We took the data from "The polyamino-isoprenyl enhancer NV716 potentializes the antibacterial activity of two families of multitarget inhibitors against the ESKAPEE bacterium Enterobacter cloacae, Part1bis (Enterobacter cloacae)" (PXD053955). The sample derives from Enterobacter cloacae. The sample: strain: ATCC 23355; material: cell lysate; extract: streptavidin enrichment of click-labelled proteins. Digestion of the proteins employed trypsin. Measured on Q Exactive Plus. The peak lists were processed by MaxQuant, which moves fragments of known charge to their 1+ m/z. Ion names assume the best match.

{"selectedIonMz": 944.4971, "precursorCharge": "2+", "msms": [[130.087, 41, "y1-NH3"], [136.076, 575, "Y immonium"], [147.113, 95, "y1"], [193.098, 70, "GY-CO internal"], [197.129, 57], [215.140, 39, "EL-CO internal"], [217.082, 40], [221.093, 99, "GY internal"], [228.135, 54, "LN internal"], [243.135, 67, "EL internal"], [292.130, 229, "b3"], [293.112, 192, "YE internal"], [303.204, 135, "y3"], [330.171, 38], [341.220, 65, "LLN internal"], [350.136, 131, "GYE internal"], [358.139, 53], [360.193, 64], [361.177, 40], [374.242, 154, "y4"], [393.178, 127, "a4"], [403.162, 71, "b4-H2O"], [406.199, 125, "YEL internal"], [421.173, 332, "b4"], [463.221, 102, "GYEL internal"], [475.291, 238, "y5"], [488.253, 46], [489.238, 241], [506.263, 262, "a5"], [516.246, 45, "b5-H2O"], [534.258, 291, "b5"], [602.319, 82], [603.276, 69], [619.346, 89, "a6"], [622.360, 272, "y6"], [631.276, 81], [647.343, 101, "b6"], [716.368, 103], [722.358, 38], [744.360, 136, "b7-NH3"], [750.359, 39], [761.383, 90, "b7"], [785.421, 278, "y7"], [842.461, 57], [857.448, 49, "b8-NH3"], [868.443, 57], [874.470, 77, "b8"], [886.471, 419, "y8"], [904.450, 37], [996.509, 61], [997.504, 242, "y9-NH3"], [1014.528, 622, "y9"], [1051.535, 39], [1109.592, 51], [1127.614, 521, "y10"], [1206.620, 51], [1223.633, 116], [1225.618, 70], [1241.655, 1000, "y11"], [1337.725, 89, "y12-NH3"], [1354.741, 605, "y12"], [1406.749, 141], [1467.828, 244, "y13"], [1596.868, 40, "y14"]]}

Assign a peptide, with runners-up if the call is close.
AGYELLNLQTYFTAGVK (99%)

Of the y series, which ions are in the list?
y1, y3, y4, y5, y6, y7, y8, y9, y10, y11, y12, y13 and y14.

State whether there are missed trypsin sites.
No site was missed.

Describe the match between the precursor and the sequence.
Theoretical m/z 944.4962; mass error +1.0 ppm.